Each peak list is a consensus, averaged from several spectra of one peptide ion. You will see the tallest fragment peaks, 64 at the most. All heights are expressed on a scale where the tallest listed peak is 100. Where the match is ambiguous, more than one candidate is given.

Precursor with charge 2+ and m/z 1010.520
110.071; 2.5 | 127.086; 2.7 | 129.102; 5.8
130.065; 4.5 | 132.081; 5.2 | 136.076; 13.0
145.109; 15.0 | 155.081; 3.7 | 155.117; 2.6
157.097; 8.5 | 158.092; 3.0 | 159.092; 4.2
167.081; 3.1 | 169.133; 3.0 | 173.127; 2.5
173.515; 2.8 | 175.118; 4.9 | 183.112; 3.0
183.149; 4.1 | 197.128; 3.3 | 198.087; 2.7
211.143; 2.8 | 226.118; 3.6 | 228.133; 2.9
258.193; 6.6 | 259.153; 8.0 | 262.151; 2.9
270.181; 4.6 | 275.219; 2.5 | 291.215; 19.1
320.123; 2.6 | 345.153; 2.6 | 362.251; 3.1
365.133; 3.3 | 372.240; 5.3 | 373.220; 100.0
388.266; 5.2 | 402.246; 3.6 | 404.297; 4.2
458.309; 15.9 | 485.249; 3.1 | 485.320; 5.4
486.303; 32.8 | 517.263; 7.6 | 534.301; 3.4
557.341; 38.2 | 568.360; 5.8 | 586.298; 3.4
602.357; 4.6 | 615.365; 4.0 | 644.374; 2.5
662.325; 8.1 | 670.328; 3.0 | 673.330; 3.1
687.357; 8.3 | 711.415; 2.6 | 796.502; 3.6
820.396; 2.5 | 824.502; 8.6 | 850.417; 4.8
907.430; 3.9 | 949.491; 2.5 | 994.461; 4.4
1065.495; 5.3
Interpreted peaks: 175.118 y_1 +R | 485.249 y_3 +YF | 586.298 y_4 +T | 673.330 y_5 +S | 820.396 y_6 +F | 907.430 y_7 +S | 994.461 y_8 +S | 1065.495 y_9 +A | 258.193 b_1 +(+144.10)-L | 373.220 b_2 +D | 486.303 b_3 +I | 557.341 b_4 +A | 711.415 b_6 +GP | 824.502 b_7 +L | 158.092 y_1-NH3 | 458.309 a_3 | 796.502 a_7 | 127.086 int. GP-CO | 155.081 int. GP | 183.149 int. PL-CO | 211.143 int. PL | 226.118 int. AGP | 136.076 imm(Y) | 145.109 intact tag
Proposed peptide: (+144.10)-LDIAGPLMASSFSTYFR [99%]
Elemental formula: C90[13C]3H142N21[15N]O26S; Monoisotopic mass: 2019.0257 Da; Bonds covered: 14 of 16; Order taken from the database: G5-P6, Y15-F16

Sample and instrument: Source species: Plasmodium falciparum. Fragmentation type: HCD.